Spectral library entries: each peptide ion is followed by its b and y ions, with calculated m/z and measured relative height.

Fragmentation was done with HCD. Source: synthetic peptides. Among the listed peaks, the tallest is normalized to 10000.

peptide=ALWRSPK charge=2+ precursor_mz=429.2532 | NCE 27
• (147.113 400) "y1"
• (185.128 2200) "b2"
• (244.166 900) "y2"
• (307.674 300) "b5^2"
• (331.198 500) "y3"
• (337.193 2500) "y5^2"
• (356.200 200) "b6^2"
• (393.735 3999) "y6^2"
• (487.299 1300) "y4"
• (527.309 600) "b4"
• (614.341 1500) "b5"
• (673.378 10000) "y5"
• (786.462 700) "y6"

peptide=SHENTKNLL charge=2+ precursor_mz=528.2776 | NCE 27
• (225.098 7998) "b2"
• (245.186 1700) "y2"
• (349.167 400) "b6^2"
• (354.141 2100) "b3"
• (359.229 400) "y3"
• (406.188 2100) "b7^2"
• (462.730 10000) "b8^2"
• (468.184 900) "b4"
• (484.762 2900) "y8^2"
• (487.324 500) "y4"
• (569.231 1300) "b5"
• (588.372 500) "y5"
• (697.326 3201) "b6"
• (702.414 1600) "y6"
• (811.369 1500) "b7"
• (831.457 5000) "y7"
• (924.453 600) "b8"

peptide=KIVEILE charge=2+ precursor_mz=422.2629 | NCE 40
• (148.060 10000) "y1"
• (242.186 800) "b2"
• (261.145 1899) "y2"
• (341.255 1100) "b3"
• (470.297 1600) "b4"
• (583.381 1300) "b5"

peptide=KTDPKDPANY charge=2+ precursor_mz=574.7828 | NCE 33
• (182.081 2800) "y1"
• (230.150 1000) "b2"
• (296.124 3899) "y2"
• (343.179 300) "b6^2"
• (345.177 7100) "b3"
• (367.161 200) "y3"
• (391.706 400) "b7^2"
• (402.698 100) "y7^2"
• (427.224 3201) "b8^2"
• (442.230 300) "b4"
• (464.214 4900) "y4"
• (484.246 2000) "b9^2"
• (570.325 1200) "b5"
• (579.241 1200) "y5"
• (685.352 3601) "b6"
• (707.336 600) "y6"
• (804.389 10000) "y7"
• (853.441 5200) "b8"
• (919.416 1300) "y8"
• (967.484 1300) "b9"
• (1020.463 1300) "y9"

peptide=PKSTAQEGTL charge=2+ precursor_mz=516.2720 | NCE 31
• (132.102 10000) "y1"
• (226.155 7998) "b2"
• (233.150 9600) "y2"
• (307.169 900) "b6^2"
• (313.187 1700) "b3"
• (371.690 1300) "b7^2"
• (400.201 2500) "b8^2"
• (414.235 1200) "b4"
• (419.214 1899) "y4"
• (450.725 1899) "b9^2"
• (485.272 3101) "b5"
• (547.272 800) "y5"
• (613.330 6201) "b6"
• (742.373 6802) "b7"
• (799.394 8101) "b8"
• (900.442 7798) "b9"
• (934.484 1600) "y9"

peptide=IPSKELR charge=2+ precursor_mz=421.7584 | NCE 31
• (175.119 600) "y1"
• (211.144 200) "b2"
• (273.174 200) "y4^2"
• (288.203 500) "y2"
• (316.690 500) "y5^2"
• (365.216 10000) "y6^2"
• (417.246 800) "y3"
• (545.341 1500) "y4"
• (632.373 4900) "y5"
• (729.425 3401) "y6"

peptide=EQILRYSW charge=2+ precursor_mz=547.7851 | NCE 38
• (205.097 3799) "y1"
• (258.108 2500) "b2"
• (292.129 1801) "y2"
• (371.193 300) "b3"
• (455.193 300) "y3"
• (611.294 5498) "y4"
• (640.378 700) "b5"
• (724.378 9199) "y5"
• (803.441 200) "b6"
• (837.462 10000) "y6"
• (890.473 400) "b7"
• (965.520 400) "y7"

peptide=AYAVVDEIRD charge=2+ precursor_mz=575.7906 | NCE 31
• (235.108 6802) "b2"
• (290.146 400) "y2"
• (306.145 7002) "b3"
• (373.688 200) "y6^2"
• (403.230 1000) "y3"
• (405.213 1700) "b4"
• (504.282 200) "b5"
• (532.273 1899) "y4"
• (647.299 4299) "y5"
• (746.368 10000) "y6"
• (845.436 5298) "y7"
• (916.473 7900) "y8"

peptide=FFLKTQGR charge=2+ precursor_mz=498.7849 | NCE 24
• (175.119 300) "y1"
• (232.140 300) "y2"
• (295.144 9302) "b2"
• (295.174 800) "y5^2"
• (351.716 6099) "y6^2"
• (360.199 900) "y3"
• (408.228 1400) "b3"
• (425.251 5298) "y7^2"
• (461.247 7700) "y4"
• (536.323 100) "b4"
• (589.342 7202) "y5"
• (637.371 300) "b5"
• (702.426 10000) "y6"
• (849.494 600) "y7"

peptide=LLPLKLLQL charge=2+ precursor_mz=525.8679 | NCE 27
• (227.175 1300) "b2"
• (260.160 100) "y2"
• (412.784 10000) "y7^2"
• (469.326 200) "y8^2"
• (565.407 400) "b5"
• (614.424 300) "y5"
• (727.508 200) "y6"
• (824.560 4099) "y7"

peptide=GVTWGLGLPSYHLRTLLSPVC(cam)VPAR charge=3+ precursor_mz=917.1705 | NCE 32
• (157.097 600) "b2"
• (175.119 700) "y1"
• (258.145 1000) "b3"
• (343.209 400) "y3"
• (442.277 100) "y4"
• (444.224 100) "b4"
• (501.246 300) "b5"
• (614.330 200) "b6"
• (671.351 100) "b7"
• (684.893 100) "y12^2"
• (741.435 300) "y13^2"
• (784.435 200) "b8"
• (798.429 700) "y7"
• (809.964 400) "y14^2"
• (885.461 900) "y8"
• (891.496 200) "y15^2"
• (935.012 200) "y16^2"
• (968.520 200) "b10"
• (976.541 200) "b18^2"
• (983.538 10000) "y17^2"
• (998.545 500) "y9"
• (1040.080 1300) "y18^2"
• (1068.591 6201) "y19^2"
• (1125.133 1500) "y20^2"
• (1153.644 5200) "y21^2"
• (1154.617 4500) "b21^2"
• (1212.677 200) "y11"
• (1246.683 1000) "y22^2"
• (1297.207 200) "y23^2"